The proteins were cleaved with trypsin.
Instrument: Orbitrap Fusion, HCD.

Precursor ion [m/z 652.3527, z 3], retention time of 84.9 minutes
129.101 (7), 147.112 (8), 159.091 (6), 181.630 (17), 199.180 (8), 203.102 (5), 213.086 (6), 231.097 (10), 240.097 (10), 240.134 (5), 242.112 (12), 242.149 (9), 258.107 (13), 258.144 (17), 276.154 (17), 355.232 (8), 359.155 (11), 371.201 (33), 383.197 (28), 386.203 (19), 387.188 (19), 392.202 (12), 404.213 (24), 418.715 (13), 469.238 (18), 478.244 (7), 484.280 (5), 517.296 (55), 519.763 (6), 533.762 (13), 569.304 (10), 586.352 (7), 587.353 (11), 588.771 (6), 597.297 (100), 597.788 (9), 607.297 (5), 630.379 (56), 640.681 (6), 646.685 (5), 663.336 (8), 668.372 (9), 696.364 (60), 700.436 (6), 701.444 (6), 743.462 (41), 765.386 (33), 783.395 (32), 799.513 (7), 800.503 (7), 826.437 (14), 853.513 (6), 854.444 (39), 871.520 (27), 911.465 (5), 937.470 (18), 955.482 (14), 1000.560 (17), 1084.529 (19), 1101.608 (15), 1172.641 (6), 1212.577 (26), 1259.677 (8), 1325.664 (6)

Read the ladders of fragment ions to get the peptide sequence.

Neutral precursor mass: 1954.036 Da, from m/z 652.3527 at charge 3+.

The y series is read from the C-terminus and starts from water plus a proton (19.018):
y1 147.112: +128.094 = K
y2 276.154: +129.042 = E
y3 404.213: +128.059 = Q
y4 517.296: +113.083 = L/I
y5 630.379: +113.083 = L/I
y6 743.462: +113.083 = L/I
y7 871.520: +128.058 = Q
y8 1000.560: +129.040 = E
y9 1101.608: +101.048 = T
y10 1172.641: +71.033 = A
y11 1259.677: +87.036 = S
Difference between MH+ and the last y ion: 695.37 = residues left unassigned

b-ion series, N-terminus onward, starting at 1.007 (a proton):
b ion 371.201: +370.194 = residues left unassigned
b ion 597.297: +226.096 = a gap (could be E + P, in either order)
b ion 696.364: +99.067 = V
b ion 783.395: +87.031 = S
b ion 955.482: +172.087 = a gap (could be A + T, in either order)
b ion 1084.529: +129.047 = E
b ion 1212.577: +128.048 = Q
b ion 1325.664: +113.087 = L/I

These steps get as far as [gap 370.194][gap 226.096]VSATEQLLLQEK, leaving the gaps open. Read L as L or I.

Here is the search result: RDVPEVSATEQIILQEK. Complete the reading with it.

The gap of 370.194 is RDV, calculated 370.196.
The gap of 226.096 is PE, calculated 226.095.
Total: 1954.037 Da calculated, 1954.036 Da from the precursor.

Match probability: 99%
Interpreted peaks: 597.297 b5, 696.364 b6, 630.379 y5, 517.296 y4, 743.462 y6, 765.386 b7-H2O, 371.201 b3, 783.395 b7, 383.197 b7-H2O++, 871.520 y7, 1212.577 b11, 404.213 y3, 1084.529 b10, 387.188 y3-NH3, 386.203 y3-H2O, 469.238 b9-H2O++, 937.470 b9-H2O, 1000.560 y8, 276.154 y2, 258.144 y2-H2O, 1101.608 y9, 955.482 b9, 533.762 b10-H2O++, 418.715 b8-H2O++, 258.107 int. EQ, 392.202 b7++, 359.155 int. TEQ, 240.097 int. EQ-H2O, 231.097 int. TE, 569.304 a5, 242.149 int. QI, 597.788 b11-H2O++, 668.372 a6, 355.232 int. QII, 663.336 b12++, 147.112 y1, 1259.677 y11, 478.244 b9++, 129.101 y1-H2O, 213.086 int. TE-H2O, 853.513 y7-H2O, 1325.664 b12, 1172.641 y10, 203.102 int. TE-CO